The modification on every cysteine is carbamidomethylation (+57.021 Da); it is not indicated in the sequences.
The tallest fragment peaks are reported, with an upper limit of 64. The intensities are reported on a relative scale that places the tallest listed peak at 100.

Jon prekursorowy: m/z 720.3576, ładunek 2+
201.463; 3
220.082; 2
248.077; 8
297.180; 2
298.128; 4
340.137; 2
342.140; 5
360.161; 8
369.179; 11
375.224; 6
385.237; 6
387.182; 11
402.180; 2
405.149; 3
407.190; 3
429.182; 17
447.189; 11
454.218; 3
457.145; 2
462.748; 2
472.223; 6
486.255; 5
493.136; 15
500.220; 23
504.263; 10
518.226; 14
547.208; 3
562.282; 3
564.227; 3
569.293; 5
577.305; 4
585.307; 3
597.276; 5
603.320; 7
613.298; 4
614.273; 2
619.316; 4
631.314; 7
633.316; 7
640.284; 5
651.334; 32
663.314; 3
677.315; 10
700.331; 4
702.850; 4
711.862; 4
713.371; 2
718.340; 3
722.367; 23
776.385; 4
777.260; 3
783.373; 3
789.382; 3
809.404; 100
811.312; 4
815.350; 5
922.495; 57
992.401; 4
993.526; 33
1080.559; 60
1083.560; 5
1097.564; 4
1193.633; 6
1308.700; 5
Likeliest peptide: MDLSAISAFEEVK
Confidence in the match: very high, 99%
Also possible: n/a
Molecular formula: C63H102N14O22S; Share of listed intensity explained: 70%; Backbone bonds with an ion: 9 of 12; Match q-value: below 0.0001; Source protein: Na+/proline symporter (SAMN05444388_102380, A0A1M5J4D0); Location: 207-219; Order taken from the database: M1-D2, E11-K13
Assignments:
ion	m/z
y7	809.404
y10	1080.559
y8	922.495
y9	993.526
y5	651.334
y6	722.367
b5-H2O	500.220
b4-H2O	429.182
b5	518.226
b4	447.189
y4	504.263
b3	360.161
b6	631.314
a6	603.320
y5-H2O	633.316
y11	1193.633
y3	375.224
y4-H2O	486.255
b6-H2O	613.298
b7-H2O	700.331
b8	789.382
b7	718.340

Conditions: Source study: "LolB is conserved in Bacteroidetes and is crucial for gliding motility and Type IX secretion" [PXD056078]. Source species: Flavobacterium johnsoniae. The digesting enzyme was trypsin. Run on timsTOF Pro.